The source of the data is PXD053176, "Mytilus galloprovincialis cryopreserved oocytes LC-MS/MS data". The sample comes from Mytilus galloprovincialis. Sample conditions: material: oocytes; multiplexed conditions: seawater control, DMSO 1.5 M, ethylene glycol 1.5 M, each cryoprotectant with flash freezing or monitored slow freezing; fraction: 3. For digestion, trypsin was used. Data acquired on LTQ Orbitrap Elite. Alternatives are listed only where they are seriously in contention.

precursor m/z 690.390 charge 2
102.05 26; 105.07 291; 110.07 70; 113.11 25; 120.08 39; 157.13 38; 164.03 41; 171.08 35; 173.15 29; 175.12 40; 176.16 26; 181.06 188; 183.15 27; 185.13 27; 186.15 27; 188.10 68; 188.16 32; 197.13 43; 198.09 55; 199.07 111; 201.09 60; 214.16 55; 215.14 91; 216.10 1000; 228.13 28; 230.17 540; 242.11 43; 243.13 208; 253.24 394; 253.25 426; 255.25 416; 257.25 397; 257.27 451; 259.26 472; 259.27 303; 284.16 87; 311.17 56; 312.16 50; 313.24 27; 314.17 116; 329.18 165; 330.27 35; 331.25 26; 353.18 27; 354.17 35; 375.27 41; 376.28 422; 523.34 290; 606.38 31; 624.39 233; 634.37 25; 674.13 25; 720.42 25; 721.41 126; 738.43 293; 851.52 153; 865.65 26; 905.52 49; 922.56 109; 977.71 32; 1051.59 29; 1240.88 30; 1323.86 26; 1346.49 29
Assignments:
- 376.28: y1
- 523.34: y2
- 624.39: y3
- 738.43: y4
- 851.52: y5
- 922.56: y6
- 1051.59: y7
- 216.10: b2
- 329.18: b3
- 606.38: y3-H2O
- 720.42: y4-H2O
- 721.41: y4-NH3
- 905.52: y6-NH3
- 198.09: b2-H2O
- 199.07: b2-NH3
- 311.17: b3-H2O
- 312.16: b3-NH3
- 188.10: a2
- 314.17: int LEA
- 102.05: imm(E)
- 120.08: imm(F)
- 230.17: tag ion
Best candidate: SQLEALNTFK[+229.1629]
Probability: 99%
Also possible: -
PTMs: a TMT 6/10/11-plex tag on K10
Formula: C59[13C]4H103N14[15N]O19
Theoretical neutral mass: 1378.7659 Da
Bonds covered: 8 of 9
Protein match: EF-hand domain-containing protein (MGAL_10B079680, A0A8B6CJY1)
Taxon: Mytilus galloprovincialis
Residues whose order the peaks leave open: S1-Q2